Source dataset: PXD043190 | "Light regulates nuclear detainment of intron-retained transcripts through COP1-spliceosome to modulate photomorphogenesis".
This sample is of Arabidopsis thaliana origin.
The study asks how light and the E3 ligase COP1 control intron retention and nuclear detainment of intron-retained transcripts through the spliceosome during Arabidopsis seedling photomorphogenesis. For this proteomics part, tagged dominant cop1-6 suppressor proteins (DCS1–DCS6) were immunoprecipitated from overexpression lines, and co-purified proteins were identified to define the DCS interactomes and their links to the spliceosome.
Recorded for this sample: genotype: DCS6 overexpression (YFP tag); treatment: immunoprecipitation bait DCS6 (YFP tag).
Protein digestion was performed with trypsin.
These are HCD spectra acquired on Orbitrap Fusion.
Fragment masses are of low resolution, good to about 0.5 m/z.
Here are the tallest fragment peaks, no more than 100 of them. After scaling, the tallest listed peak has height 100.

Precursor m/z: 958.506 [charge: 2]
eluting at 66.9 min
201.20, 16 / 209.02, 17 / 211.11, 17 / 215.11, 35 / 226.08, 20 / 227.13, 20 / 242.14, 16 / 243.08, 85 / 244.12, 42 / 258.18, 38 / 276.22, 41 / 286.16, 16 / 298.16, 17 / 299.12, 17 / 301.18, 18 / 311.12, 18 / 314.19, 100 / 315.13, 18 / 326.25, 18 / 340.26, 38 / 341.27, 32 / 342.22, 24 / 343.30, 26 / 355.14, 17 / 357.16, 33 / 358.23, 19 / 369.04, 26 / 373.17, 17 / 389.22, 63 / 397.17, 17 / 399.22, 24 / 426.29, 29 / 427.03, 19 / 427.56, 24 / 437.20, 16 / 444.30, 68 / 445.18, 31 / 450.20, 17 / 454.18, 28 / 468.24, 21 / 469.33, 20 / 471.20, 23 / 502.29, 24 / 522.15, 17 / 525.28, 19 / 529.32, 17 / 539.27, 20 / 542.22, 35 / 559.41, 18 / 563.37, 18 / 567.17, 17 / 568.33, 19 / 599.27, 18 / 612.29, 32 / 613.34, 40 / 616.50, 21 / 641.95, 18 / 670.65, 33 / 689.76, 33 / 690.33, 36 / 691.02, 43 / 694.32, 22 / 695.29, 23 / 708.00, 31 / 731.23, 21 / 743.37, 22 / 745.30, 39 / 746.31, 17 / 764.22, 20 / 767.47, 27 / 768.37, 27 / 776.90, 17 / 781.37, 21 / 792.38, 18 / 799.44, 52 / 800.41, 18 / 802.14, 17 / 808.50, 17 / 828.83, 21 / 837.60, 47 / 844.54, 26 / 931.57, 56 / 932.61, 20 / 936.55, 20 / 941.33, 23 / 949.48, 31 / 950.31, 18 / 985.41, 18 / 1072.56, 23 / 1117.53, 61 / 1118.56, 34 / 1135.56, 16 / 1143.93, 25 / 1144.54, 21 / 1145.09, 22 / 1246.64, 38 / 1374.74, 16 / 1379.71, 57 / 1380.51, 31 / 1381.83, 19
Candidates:
  IEALDKEWSVENILEK: near certain
Chemical formula: C86H138N20O29; Theoretical neutral mass: 1914.9939 Da; Explained intensity: 38%; Organism: Arabidopsis thaliana; Neutral mass: 1914.997 Da; Residues the ladder does not order: I1-E2, L4-D5, E15-K16
Assignments: 276.22 [y2], 389.22 [y3], 502.29 [y4], 616.50 [y5], 745.30 [y6], 844.54 [y7], 931.57 [y8], 1117.53 [y9], 559.41 [y9^2], 1246.64 [y10], 1374.74 [y11], 802.14 [y13^2], 837.60 [y14^2], 243.08 [b2], 314.19 [b3], 542.22 [b5], 799.44 [b7], 985.41 [b8], 1072.56 [b9], 708.00 [b12^2], 599.27 [y5-NH3], 781.37 [b7-H2O], 215.11 [a2], 286.16 [a3], 399.22 [a4], 949.48 [precursor-H2O^2], 746.31 [y6 iso1], 800.41 [b7 iso1], 932.61 [y8 iso1], 1118.56 [y9 iso1]